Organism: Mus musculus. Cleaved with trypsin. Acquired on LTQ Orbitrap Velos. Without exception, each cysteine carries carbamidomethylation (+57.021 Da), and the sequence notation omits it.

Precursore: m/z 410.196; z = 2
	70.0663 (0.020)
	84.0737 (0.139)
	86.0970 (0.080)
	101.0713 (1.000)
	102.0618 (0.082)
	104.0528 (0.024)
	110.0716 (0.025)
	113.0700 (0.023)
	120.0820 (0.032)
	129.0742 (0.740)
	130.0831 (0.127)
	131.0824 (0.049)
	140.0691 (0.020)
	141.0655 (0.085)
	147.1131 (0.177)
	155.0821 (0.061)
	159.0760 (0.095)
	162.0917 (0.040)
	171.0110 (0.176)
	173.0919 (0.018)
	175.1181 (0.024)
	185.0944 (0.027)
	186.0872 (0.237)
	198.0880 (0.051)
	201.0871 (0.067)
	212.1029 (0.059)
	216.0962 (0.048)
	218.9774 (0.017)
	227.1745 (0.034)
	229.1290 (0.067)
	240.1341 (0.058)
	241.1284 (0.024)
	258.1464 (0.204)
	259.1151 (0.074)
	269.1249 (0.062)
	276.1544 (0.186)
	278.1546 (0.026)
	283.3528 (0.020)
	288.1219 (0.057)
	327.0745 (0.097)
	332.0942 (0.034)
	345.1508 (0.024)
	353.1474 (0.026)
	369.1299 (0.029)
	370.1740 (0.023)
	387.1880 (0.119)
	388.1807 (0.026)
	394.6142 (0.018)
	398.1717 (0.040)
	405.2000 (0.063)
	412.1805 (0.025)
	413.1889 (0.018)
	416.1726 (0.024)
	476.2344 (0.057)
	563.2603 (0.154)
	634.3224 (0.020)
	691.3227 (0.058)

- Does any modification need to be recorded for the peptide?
  Negative.

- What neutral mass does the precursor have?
  Computed: 818.377 Da. Method: (m/z − 1.00728) × 2.

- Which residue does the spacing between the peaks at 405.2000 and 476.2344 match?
  The difference is 71.0344, which corresponds to alanine (A), residue mass 71.0371.

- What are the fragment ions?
  a2 at 101.0713, int AS-CO at 131.0824, int AS-H2O at 141.0655, y1 at 147.1131, int AS at 159.0760, int AE-CO at 173.0919, b3 at 186.0872, int GAS-H2O at 198.0880, int AE at 201.0871, int GAS at 216.0962, y2-H2O at 258.1464, y2 at 276.1544, y3-H2O at 387.1880, y3 at 405.2000, y4 at 476.2344, y5 at 563.2603, y7 at 691.3227

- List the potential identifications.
  GAGASAEEK
ID confidence: firm

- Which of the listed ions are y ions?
  y1, y2, y3, y4, y5 and y7.